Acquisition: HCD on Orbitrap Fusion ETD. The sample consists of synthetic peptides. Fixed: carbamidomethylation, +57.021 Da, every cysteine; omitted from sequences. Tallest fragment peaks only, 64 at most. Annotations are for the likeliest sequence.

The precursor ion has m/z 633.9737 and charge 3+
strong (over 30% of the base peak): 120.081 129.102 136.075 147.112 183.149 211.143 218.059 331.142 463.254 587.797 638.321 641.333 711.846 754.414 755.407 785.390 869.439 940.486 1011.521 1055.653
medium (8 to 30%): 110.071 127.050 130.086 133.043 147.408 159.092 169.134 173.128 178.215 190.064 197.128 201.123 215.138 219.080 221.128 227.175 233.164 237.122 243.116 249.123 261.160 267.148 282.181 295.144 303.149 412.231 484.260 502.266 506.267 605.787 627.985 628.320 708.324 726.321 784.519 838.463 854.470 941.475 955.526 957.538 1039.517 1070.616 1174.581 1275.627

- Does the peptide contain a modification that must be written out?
  None.

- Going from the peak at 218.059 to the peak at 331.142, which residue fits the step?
  The step is 113.083; leucine or isoleucine (L/I) has residue mass 113.084 and matches it.

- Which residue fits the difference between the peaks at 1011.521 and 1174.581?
  The gap equals 163.060 and corresponds to tyrosine (Y), which has a residue mass of 163.063.

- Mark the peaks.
  y(1)+ +K 147.112; y(3)+ +HQ 412.231; y(5)+ +TQ 641.333; y(6)+ +L 754.414; y(7)+ +D 869.439; y(8)+ +A 940.486; y(9)+ +A 1011.521; y(9)++ 506.267; y(10)+ +Y 1174.581; y(10)++ 587.797; y(11)+ +T 1275.627; y(11)++ 638.321; y(12)++ +F 711.846; y(13)++ +F 785.390; b(2)+ +CG 218.059; b(3)+ +I 331.142; b(6)+ +FFT 726.321; y(1)-H2O+ 129.102; y(1)-NH3+ 130.086; b(6)-H2O+ 708.324; a(1)+ 133.043; a(2)+ 190.064; a(3)+ 303.149; precursor-H2O+++ 627.985; internal-LT-H2O 197.128; internal-LT 215.138; internal-FT-CO 221.128; internal-IF-CO 233.164; internal-FT 249.123; internal-IF 261.160; internal-FF-CO 267.148; internal-FF 295.144; imm(H) 110.071; imm(F) 120.081; imm(Y) 136.075; y(8)+ M+1 941.475

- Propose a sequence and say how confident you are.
  CGIFFTYAADLTQHQK [very high]